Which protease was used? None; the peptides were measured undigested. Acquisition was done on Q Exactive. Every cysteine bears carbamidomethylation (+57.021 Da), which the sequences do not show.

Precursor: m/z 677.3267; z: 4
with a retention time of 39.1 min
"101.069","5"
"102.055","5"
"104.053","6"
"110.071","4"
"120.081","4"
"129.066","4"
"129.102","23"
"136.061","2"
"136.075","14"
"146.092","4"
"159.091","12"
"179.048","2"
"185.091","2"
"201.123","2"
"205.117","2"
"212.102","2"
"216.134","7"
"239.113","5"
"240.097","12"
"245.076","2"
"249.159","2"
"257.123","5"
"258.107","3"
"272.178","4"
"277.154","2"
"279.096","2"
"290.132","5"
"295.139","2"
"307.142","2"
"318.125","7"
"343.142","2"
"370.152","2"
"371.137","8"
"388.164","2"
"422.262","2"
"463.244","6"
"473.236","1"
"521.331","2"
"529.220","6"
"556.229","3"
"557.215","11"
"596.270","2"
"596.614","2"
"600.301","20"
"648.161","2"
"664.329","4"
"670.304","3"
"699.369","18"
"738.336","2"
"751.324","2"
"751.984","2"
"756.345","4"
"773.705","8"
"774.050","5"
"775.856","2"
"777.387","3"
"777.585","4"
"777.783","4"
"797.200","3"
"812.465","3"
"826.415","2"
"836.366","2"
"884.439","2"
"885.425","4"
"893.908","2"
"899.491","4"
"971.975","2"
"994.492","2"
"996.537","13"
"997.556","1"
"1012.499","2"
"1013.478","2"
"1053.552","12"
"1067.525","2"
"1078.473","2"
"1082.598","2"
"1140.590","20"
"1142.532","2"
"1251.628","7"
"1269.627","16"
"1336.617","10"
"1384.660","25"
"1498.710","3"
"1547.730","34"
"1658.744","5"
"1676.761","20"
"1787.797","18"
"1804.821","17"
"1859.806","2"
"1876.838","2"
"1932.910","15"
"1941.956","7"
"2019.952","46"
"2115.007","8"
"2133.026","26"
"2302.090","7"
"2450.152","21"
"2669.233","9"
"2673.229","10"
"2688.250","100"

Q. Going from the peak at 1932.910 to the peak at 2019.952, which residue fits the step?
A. The residue matching the gap of 87.042 is serine (S), residue mass 87.032.

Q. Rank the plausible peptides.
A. QQMWISKQEYDESGPSIVHRKC (prob. 0.99)

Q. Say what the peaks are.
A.
ion	m/z
y17	2019.952
y13	1547.730
y18	2133.026
y12	1384.660
y20	2450.152
y10	1140.590
y14	1676.761
y4	600.301
y15-NH3	1787.797
y5	699.369
y15	1804.821
y11	1269.627
y16	1932.910
imm. Y	136.075
y8	996.537
b2-NH3	240.097
imm. W	159.091
y9	1053.552
b4-NH3	557.215
b3-NH3	371.137
y18-H2O	2115.007
y19^3+	773.705
int SK	216.134
y19-NH3	2302.090
y11-H2O	1251.628
int MW	318.125
imm. M	104.053
y3	463.244
y14-H2O	1658.744
imm. E	102.055
b2	257.123
b2-H2O	239.113
int MW-CO	290.132
imm. H	110.071
b7-NH3	885.425
y7	899.491
b6-H2O	756.345
b4-H2O	556.229
b5-NH3	670.304
int QE	258.107
b8-H2O	1012.499
int IS	201.123
y2	307.142
y1	179.048
int DE	245.076
int VHRK	521.331
b3	388.164
b3-H2O	370.152
b7-H2O	884.439
b9-NH3	1142.532
y15-H2O^2+	893.908
int YD	279.096
int HRK	422.262
b8-NH3	1013.478
int PS	185.091
int SKQE	473.236

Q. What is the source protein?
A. Actin, cytoplasmic 2 (Actg1, P63260), residues 353 to 374 (shared; other genes: 1).